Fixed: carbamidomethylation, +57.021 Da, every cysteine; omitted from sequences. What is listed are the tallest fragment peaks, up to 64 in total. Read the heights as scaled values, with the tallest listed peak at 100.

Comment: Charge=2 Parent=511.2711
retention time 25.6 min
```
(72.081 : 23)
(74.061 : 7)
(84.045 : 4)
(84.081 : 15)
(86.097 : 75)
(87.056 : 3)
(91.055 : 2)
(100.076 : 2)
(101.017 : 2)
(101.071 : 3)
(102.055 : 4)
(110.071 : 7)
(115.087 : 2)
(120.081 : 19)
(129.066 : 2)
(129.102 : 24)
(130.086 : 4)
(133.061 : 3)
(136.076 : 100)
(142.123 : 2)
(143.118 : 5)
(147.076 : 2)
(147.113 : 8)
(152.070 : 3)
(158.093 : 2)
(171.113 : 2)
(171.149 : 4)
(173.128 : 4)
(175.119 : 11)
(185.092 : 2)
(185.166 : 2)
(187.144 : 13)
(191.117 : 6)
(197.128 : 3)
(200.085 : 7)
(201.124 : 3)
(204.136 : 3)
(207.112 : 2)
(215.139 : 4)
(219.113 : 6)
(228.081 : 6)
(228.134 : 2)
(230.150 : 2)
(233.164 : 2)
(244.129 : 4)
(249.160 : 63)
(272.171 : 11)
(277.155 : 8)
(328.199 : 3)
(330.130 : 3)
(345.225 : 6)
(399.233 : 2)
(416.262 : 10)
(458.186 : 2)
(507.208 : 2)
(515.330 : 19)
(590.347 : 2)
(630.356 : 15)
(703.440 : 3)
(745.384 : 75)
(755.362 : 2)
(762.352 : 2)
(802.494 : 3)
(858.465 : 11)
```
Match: YIDDVAGIR
Reliability: 99%
Other contenders: none found
Modifications: none
Chemical formula: C45H72N12O15
Calculated mass: 1020.5240 Da
Bond coverage: 7 of 8
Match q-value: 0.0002
Protein: RelA/SpoT domain protein (ANACAC_02585, B0MG75)
Taxon: Anaerostipes caccae
Neutral mass: 1020.528 Da
Interpreted peaks:
mz,ion
72.08,Imm-V
86.10,Imm-L/I
101.07,int(AG-CO)
129.07,int(AG)
136.08,Imm-Y
143.12,int(VA-CO)
158.09,y1-NH3
171.11,int(VA)
175.12,y1
228.13,int(VAG)
249.16,a2
277.16,b2
328.20,y3-NH3
330.13,int(DDV)
345.23,y3
399.23,y4-NH3
416.26,y4
507.21,b4
515.33,y5
630.36,y6
745.38,y7
858.47,y8

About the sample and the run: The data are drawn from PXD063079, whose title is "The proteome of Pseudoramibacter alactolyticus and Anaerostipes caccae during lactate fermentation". The study covers Anaerostipes caccae and Pseudoramibacter alactolyticus. Mid-exponential cell pellets lysed by bead beating in deoxycholate/B-PER, TCA precipitation, reduction/alkylation, trypsin digestion, C18 tip cleanup; label-free nanoLC-MS/MS on Q Exactive, C18, positive mode, Top10 DDA. Sample conditions: material: cells; time: mid-exponential phase. Proteins were digested with trypsin. Spectra from Q Exactive, fragmentation method HCD.